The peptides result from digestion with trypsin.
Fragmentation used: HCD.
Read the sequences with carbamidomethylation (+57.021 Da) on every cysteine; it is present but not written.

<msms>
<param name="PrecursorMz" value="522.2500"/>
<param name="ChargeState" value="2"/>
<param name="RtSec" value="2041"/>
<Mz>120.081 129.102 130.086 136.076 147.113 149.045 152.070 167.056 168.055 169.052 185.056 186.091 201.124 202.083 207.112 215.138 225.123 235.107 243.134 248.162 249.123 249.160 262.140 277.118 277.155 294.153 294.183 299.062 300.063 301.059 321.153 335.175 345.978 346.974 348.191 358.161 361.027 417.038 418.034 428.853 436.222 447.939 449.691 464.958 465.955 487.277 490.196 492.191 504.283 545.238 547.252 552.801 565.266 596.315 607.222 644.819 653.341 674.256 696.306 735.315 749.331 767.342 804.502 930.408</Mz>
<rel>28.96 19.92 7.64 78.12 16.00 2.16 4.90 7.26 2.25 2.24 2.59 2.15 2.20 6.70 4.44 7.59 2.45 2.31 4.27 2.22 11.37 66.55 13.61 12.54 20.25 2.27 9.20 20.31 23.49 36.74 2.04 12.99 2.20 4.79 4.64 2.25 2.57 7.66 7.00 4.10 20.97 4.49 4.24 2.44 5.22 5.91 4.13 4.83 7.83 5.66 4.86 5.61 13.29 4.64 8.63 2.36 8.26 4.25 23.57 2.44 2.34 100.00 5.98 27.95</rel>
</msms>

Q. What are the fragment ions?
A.
129.102,y1-H2O
130.086,y1-NH3
136.076,Imm-Y
147.113,y1
207.112,internal YA-CO
235.107,internal YA
249.160,a2
277.155,b2
335.175,y3
348.191,b3
436.222,y4
547.252,y5-H2O
565.266,y5
696.306,y6
767.342,y7
930.408,y8

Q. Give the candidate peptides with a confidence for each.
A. LYAMQ[Deamidated]TGMK
Reliability: 0.99

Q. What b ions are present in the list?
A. b2 and b3.

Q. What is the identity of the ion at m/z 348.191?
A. m/z 348.191 is b3: the first 3 residues (LYA), charge 1+.